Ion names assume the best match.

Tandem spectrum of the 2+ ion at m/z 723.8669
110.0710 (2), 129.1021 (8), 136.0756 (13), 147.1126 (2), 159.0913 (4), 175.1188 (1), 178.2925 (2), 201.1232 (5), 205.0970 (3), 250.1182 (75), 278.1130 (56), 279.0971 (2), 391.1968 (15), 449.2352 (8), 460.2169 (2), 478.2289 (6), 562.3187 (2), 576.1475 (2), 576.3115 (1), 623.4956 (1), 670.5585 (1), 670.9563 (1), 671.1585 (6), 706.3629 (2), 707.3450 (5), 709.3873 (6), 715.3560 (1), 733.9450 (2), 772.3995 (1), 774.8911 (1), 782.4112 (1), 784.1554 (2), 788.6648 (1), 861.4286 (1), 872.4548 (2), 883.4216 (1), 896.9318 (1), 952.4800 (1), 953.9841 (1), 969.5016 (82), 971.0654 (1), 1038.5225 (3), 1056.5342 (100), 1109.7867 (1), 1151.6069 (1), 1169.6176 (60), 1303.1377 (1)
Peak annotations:
- y1-H2O, 129.1021
- imm(Y), 136.0756
- y1, 147.1126
- int(IS), 201.1232
- a2, 250.1182
- b2, 278.1130
- b3, 391.1968
- y4, 449.2352
- b4-H2O, 460.2169
- b4, 478.2289
- y5, 562.3187
- y10-H2O^2, 576.3115
- y6, 709.3873
- prec-NH3^2, 715.3560
- y7, 872.4548
- y8-NH3, 952.4800
- y8, 969.5016
- y9-H2O, 1038.5225
- y9, 1056.5342
- y10-H2O, 1151.6069
- y10, 1169.6176
Candidate: [+57.0215]-GYISPYFINTSK (60%)

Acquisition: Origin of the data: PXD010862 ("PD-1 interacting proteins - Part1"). Taxon: Mus musculus. Conditions of this sample: material: CD4+ effector T cells; extract: Strep-Tactin affinity purification of PD-1 complexes. Proteins were digested with trypsin. The measurements were made on Orbitrap Fusion Lumos. Fragments with a clear isotope pattern were recalculated as singly charged ions.